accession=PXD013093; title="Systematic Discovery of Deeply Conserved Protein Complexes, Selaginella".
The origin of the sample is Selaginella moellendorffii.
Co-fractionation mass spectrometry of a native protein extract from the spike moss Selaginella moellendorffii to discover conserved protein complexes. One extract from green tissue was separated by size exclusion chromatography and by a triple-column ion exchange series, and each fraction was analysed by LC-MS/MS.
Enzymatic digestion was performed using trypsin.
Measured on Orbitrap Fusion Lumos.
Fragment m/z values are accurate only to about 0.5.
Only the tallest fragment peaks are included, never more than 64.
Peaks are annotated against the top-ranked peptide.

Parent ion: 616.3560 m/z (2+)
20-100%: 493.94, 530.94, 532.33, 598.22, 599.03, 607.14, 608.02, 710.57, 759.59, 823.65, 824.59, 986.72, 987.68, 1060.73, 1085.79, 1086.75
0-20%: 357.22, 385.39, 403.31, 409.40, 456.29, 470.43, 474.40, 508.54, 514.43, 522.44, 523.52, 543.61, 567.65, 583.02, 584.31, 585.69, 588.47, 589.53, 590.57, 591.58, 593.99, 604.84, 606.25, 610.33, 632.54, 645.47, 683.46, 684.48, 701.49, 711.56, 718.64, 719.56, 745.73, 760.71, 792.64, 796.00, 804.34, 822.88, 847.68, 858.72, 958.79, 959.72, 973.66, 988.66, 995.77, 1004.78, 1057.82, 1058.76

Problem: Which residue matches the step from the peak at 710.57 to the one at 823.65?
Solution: Taking the difference yields 113.08, in agreement with leucine or isoleucine (L/I), residue mass 113.08.

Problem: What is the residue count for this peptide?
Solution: 10 residues in total.

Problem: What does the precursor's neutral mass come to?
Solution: 1230.697 Da, i.e. (m/z − 1.00728) × 2.

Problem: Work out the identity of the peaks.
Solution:
y3+ +YVK	409.40
y4+ +L	522.44
y6+ +PV	718.64
y7+ +E	847.68
b3+ +RVE	385.39
b4+ +E	514.43
b6+ +PV	710.57
b7+ +L	823.65
b8+ +Y	986.72
b8++	493.94
b9+ +V	1085.79
y6-NH3+	701.49
y8-NH3+	959.72
y9-NH3+	1058.76
parent-H2O++	607.14
b6+ isotope	711.56
y6+ isotope	719.56
b7+ isotope	824.59
b8+ isotope	987.68
b9+ isotope	1086.75

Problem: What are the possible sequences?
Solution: RVEEPVLYVK
Probability correct: 99%

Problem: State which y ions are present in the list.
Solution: y3, y4, y6 and y7.

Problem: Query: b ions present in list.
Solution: b3, b4, b6, b7, b8 and b9.